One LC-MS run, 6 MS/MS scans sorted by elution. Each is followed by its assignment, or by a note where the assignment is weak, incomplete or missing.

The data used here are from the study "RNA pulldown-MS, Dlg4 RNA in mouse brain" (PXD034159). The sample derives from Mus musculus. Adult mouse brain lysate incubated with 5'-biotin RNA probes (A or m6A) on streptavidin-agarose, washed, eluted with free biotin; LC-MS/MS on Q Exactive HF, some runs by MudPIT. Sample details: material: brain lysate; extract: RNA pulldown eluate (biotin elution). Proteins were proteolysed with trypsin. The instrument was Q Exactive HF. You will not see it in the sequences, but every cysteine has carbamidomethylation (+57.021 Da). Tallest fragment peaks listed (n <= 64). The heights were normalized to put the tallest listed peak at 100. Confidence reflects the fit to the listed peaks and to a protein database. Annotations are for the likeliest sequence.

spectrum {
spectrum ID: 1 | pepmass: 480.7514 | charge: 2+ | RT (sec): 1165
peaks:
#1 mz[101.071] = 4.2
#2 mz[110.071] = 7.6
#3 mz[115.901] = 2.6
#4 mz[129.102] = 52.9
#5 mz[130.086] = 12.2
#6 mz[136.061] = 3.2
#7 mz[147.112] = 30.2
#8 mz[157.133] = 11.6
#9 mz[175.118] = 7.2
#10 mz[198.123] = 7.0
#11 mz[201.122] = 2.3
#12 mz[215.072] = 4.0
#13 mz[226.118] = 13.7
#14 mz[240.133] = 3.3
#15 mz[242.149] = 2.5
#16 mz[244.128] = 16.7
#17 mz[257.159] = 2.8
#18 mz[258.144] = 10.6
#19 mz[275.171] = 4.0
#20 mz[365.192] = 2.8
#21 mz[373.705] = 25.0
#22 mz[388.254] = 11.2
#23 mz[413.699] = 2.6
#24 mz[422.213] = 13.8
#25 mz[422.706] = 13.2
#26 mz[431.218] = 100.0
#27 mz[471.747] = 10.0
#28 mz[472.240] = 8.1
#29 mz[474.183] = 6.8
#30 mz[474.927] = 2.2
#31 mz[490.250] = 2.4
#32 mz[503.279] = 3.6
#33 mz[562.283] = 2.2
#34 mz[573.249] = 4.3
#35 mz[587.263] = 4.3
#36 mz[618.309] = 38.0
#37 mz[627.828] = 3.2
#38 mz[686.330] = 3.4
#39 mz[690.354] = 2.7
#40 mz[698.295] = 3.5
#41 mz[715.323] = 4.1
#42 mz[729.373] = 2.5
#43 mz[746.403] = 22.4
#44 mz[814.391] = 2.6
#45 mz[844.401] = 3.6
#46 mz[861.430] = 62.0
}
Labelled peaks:
147.112  y1 +K
275.171  y2 +Q
388.254  y3 +I
244.128  b2 +DK
474.183  b4 +DD
573.249  b5 +V
686.330  b6 +I
814.391  b7 +Q
129.102  y1-H2O
130.086  y1-NH3
257.159  y2-H2O
258.144  y2-NH3
226.118  b2-H2O
471.747  prec-H2O++
472.240  prec-NH3++
101.071  Q immonium
Leading candidate: DKDDVIQK
How sure: high
Close rivals: none close
Theoretical neutral mass: 959.4924 Da
Bonds covered: 5 of 7
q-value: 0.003
Protein match: CAP-GLY domain containing linker protein 1 (Clip1, F7CB97)
Protein's organism: Mus musculus
Order not shown by the fragments: D1-K2

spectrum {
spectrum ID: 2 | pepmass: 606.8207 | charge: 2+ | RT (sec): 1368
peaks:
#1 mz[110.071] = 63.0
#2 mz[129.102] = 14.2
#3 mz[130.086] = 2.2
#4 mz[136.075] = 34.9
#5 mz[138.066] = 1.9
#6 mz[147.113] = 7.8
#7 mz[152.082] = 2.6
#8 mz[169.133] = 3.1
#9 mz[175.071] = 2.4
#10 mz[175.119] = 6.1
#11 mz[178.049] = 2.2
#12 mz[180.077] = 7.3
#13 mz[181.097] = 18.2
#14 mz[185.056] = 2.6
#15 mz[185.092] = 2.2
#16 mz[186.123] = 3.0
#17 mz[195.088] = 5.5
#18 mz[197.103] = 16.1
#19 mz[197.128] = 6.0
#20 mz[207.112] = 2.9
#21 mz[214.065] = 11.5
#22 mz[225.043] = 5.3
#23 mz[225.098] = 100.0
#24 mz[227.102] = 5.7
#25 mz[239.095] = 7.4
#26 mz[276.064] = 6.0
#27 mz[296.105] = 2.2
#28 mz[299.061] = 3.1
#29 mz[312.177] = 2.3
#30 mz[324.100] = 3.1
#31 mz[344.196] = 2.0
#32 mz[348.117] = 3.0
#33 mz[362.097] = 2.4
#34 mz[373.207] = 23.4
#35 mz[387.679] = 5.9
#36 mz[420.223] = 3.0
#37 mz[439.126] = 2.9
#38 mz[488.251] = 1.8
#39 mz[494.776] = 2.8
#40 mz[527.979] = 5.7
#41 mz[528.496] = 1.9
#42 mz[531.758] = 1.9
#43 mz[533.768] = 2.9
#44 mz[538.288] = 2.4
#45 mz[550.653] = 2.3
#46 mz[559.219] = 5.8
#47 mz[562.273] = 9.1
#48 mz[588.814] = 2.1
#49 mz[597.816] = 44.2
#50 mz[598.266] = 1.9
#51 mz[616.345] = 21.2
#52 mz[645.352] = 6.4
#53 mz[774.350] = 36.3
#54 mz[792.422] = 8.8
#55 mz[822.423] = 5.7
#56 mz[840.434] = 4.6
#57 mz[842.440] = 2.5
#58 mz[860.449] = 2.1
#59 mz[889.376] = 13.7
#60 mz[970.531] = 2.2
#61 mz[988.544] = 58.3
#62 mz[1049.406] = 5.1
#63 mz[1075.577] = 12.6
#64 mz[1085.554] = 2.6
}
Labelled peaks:
147.113  y1 +K
373.207  y3 +PE
645.352  y6 +SGK
792.422  y7 +F
988.544  y9 +PV
494.776  y9++
1075.577  y10 +S
538.288  y10++
225.098  b2 +HS
840.434  b8
533.768  b10++ +PE
129.102  y1-H2O
130.086  y1-NH3
970.531  y9-H2O
822.423  b8-H2O
197.103  a2
597.816  prec-H2O++
169.133  int. PV-CO
185.092  int. SP
186.123  int. GK
197.128  int. PV
227.102  int. PE
344.196  int. PVF
420.223  int. FSGK
488.251  int. PVFSG
616.345  int. PVFSGK
110.071  H immonium
Leading candidate: HSPVFSGKPEK
How sure: high
Close rivals: none close
Theoretical neutral mass: 1211.6299 Da
Bonds covered: 6 of 10
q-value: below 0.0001
Protein match: Ankyrin-2 (Ank2, Q8C8R3)
Protein's organism: Mus musculus
Order not shown by the fragments: P3-V4, S6-K8, P9-E10
Apparently also in the isolation window: YCDPDSYHR [z=2] - y1 175.119, y2 312.177, b2 324.100, b3 439.126, y4 562.273, y6 774.350, y7 889.376, y8 1049.406

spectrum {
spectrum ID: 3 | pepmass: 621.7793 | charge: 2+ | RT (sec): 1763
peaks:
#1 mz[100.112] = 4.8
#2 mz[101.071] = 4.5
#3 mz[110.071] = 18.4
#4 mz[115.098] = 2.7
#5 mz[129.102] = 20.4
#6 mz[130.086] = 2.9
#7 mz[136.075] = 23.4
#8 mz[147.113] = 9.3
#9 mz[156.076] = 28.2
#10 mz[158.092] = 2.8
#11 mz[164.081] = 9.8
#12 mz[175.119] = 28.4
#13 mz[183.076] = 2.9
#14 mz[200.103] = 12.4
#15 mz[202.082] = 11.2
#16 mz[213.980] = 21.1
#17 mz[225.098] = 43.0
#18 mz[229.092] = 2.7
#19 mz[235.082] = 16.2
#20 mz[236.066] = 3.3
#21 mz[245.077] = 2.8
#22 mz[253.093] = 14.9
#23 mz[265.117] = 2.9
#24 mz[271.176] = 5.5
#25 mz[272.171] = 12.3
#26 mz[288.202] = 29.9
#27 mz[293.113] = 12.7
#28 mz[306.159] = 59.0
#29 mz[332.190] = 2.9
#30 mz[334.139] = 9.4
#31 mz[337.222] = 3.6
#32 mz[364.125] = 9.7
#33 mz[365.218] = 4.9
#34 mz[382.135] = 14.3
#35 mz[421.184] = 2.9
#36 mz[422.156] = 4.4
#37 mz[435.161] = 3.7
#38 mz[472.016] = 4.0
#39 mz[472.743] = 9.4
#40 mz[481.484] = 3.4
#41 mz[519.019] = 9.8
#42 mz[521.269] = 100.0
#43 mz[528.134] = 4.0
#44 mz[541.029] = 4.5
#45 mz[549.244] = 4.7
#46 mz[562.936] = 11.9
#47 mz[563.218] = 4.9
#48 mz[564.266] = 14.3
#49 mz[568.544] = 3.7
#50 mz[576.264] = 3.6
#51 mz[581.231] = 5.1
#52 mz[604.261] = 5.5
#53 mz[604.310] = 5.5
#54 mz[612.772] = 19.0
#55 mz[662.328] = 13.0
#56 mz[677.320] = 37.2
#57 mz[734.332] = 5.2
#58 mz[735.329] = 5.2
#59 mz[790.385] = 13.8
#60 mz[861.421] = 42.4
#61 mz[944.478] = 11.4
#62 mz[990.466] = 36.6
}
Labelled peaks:
147.113  y1 +K
861.421  y7
990.466  y8 +E
253.093  b2 +HD
382.135  b3 +E
129.102  y1-H2O
130.086  y1-NH3
235.082  b2-H2O
364.125  b3-H2O
225.098  a2
612.772  prec-H2O++
110.071  H immonium
Leading candidate: HDEWLSCAPK
How sure: medium
Close rivals: none close

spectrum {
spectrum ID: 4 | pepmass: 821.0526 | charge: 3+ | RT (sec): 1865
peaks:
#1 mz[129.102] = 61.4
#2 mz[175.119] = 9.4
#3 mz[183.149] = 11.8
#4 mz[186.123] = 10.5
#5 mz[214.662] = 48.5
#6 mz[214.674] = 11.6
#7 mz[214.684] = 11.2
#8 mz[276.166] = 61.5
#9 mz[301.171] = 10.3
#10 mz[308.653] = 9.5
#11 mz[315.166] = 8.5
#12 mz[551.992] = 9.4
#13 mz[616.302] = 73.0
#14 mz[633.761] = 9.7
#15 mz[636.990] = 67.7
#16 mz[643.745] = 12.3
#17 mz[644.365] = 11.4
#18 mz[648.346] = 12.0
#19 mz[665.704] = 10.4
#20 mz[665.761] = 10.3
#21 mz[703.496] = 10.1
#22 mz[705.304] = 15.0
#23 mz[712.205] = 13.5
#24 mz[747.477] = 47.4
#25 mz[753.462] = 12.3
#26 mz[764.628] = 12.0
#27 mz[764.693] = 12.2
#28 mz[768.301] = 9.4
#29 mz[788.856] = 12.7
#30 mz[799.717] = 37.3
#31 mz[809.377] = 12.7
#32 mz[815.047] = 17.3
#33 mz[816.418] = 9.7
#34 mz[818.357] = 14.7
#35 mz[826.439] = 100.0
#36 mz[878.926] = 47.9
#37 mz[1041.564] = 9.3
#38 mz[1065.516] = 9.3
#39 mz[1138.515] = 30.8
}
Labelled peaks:
175.119  y1 +R
276.166  y2 +T
616.302  y5 +PQD
308.653  y5++
826.439  y7 +PI
878.926  y15++
1138.515  y20++
186.123  b2 +GK
315.166  b3 +E
705.304  b7
818.357  b15++
799.717  prec-CH4SO+++
815.047  prec-H2O+++
Leading candidate: GKEDSSTPVM[Oxidation]KDENTPIPQDTR
How sure: fairly high
Close rivals: none close
Theoretical neutral mass: 2460.1438 Da
Bonds covered: 7 of 21
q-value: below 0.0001
Protein match: DIS3-like exonuclease 2 (Dis3l2, Q8CI75)
Protein's organism: Mus musculus
Order not shown by the fragments: G1-K2, D4-T7, P8-T15, P16-I17, P18-D20

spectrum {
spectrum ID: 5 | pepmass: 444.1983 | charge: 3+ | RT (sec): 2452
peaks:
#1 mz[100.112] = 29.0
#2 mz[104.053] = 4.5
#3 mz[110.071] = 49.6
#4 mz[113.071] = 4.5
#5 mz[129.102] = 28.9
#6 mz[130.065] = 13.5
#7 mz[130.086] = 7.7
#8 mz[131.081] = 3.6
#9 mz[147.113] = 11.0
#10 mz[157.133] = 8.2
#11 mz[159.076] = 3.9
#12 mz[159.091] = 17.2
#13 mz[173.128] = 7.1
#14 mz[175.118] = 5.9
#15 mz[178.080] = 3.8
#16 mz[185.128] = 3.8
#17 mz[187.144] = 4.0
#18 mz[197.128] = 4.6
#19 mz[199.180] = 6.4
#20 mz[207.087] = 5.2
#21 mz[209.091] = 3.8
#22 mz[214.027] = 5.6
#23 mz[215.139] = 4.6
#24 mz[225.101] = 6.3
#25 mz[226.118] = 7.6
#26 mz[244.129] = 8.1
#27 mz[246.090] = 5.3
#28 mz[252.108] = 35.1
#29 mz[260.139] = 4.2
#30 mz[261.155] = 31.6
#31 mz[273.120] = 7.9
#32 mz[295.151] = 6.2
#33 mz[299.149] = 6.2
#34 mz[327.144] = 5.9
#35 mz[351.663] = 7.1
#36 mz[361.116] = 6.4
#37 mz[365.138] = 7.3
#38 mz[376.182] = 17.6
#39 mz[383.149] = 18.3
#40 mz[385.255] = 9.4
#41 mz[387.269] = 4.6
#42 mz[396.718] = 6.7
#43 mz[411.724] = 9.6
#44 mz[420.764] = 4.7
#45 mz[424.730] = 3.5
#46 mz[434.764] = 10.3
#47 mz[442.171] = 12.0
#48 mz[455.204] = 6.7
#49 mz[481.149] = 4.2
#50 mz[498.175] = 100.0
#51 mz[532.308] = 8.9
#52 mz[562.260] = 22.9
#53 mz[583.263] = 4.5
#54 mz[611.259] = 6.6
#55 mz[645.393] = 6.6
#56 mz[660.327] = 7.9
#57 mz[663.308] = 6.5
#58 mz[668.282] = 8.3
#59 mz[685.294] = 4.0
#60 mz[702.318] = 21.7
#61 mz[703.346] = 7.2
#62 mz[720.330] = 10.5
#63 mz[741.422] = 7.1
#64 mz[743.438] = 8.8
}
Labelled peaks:
147.113  y1 +K
261.155  y2 +N
131.081  y2++
376.182  y3 +D
562.260  y4 +W
663.308  y5 +T
720.330  y6 +G
252.108  b2 +HN
383.149  b3 +M
498.175  b4 +D
611.259  b5 +I
668.282  b6 +G
129.102  y1-H2O
130.086  y1-NH3
244.129  y2-NH3
273.120  y4-NH3++
702.318  y6-H2O
351.663  y6-H2O++
365.138  b3-H2O
481.149  b4-NH3
583.263  a5
159.076  int. GT
246.090  int. NM
361.116  int. NMD
104.053  M immonium
110.071  H immonium
159.091  W immonium
Leading candidate: HNMDIGTWDNK
How sure: high
Close rivals: none close
Theoretical neutral mass: 1329.5772 Da
Bonds covered: 9 of 10
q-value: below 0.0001
Order not shown by the fragments: H1-N2

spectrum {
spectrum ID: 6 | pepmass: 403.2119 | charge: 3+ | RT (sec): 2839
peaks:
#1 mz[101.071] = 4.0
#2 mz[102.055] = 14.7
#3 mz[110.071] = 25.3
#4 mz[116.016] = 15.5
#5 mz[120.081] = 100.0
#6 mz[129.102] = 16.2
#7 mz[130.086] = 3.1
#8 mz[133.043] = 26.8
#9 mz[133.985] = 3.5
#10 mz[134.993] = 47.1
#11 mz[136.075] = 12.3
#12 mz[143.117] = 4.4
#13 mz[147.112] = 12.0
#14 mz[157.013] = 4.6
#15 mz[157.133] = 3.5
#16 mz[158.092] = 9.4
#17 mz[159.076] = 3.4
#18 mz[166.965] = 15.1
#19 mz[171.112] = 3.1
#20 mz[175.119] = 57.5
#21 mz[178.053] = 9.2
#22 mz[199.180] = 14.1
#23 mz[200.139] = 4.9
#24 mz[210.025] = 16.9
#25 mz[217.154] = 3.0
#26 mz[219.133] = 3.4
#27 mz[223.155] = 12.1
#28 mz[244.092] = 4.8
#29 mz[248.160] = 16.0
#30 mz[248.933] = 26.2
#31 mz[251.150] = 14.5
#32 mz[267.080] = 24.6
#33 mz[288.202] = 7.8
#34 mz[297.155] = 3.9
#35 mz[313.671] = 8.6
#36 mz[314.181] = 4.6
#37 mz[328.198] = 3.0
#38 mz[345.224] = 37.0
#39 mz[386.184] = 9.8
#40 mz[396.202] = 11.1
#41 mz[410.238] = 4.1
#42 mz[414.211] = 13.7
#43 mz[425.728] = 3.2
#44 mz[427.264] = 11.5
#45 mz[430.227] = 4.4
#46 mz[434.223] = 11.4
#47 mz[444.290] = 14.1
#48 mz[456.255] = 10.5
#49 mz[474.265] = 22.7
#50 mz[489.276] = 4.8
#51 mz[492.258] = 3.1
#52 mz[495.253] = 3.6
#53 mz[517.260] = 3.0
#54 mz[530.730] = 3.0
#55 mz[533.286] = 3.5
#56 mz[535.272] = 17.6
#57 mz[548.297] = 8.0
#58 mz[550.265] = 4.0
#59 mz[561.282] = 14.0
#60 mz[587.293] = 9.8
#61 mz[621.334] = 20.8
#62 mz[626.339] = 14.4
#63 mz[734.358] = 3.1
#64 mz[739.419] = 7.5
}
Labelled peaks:
175.119  y1 +R
288.202  y2 +L
345.224  y3 +G
474.265  y4 +E
621.334  y5 +F
314.181  b3 +KGQ
427.264  b4 +L
587.293  b5 +C
734.358  b6 +F
517.260  b9++ +EGL
158.092  y1-NH3
328.198  y3-NH3
456.255  y4-H2O
297.155  b3-NH3
410.238  b4-NH3
101.071  Q immonium
102.055  E immonium
120.081  F immonium
133.043  C(cam) immonium
Leading candidate: KGQLCFEGLR
How sure: high
Close rivals: none close
Theoretical neutral mass: 1206.6179 Da
Bonds covered: 7 of 9
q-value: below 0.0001
Protein match: Plectin (Plec, Q9QXS1)
Protein's organism: Mus musculus
Order not shown by the fragments: K1-Q3